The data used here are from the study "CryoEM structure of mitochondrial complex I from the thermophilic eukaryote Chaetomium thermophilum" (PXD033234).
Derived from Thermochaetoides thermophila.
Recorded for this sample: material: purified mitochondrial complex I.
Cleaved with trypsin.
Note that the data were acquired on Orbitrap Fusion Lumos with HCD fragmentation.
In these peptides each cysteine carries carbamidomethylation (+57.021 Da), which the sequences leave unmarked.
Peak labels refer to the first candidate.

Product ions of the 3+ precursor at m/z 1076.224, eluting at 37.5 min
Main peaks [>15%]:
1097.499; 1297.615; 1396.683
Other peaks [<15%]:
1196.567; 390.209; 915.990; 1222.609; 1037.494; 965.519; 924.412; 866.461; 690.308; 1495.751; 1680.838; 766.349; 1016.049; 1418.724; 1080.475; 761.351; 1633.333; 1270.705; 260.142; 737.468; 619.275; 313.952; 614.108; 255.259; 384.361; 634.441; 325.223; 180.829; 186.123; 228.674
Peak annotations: 186.12 -> internal-GK; 260.14 -> b2+; 325.22 -> internal-KPV; 390.21 -> y3+; 619.28 -> y5+; 690.31 -> b6+; 761.35 -> b7+; 766.35 -> y6+; 866.46 -> b16++; 915.99 -> b17++; 924.41 -> b8+; 965.52 -> b18++; 1016.05 -> b19++; 1037.49 -> b9+; 1080.48 -> y9-NH3+; 1097.50 -> y9+; 1196.57 -> y10+; 1222.61 -> b11+; 1297.62 -> y11+; 1396.68 -> y12+; 1418.72 -> b13+; 1495.75 -> y13+; 1680.84 -> y15+
Rank 1: MKETAEAYLGKPVKNAVVTVPAYFNDSQR
Confidence: 99%
PTMs: none | Molecular formula: C144H228N38O44S | Theoretical neutral mass: 3225.6492 Da | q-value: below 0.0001 | Protein: Iron-sulfur cluster biogenesis chaperone, mitochondrial (CTHT_0033740, G0S5V3) | Protein positions: 162-190 | Precursor neutral mass: 3225.650 Da